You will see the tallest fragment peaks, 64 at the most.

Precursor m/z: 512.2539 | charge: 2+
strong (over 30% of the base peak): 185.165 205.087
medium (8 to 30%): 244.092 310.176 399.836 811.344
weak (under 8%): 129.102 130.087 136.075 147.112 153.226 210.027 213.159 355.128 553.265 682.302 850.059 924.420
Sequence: VLEENEYK [almost certain]
Modifications: none | Molecular formula: C45H70N10O17 | Mass error: +1.2 ppm | Share of listed intensity explained: 51% | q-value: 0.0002 | Protein's organism: Pyrococcus furiosus | Observed mass: 1022.493 Da
Ion assignments:
a2 185.165
y6 811.344
EN internal 244.092
y2 310.176
y1-18 129.102
b2 213.159
Y immonium 136.075
y5 682.302
y7 924.420
y1 147.112
y4 553.265
y1-17 130.087

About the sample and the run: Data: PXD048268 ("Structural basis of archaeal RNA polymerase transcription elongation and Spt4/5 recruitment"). Organism: Pyrococcus furiosus. The sample: strain: HisOnly; material: His-tag affinity eluate from cell lysate; genotype: plasmid expressing 6xHis-tag only; treatment: pulldown bait: His-tag only (control); time: 12 hours growth; medium: half-strength SME with yeast extract, peptone, pyruvate; setting: 95 °C, anaerobic. The enzyme used for digestion was trypsin. Spectra were acquired on Q Exactive HF.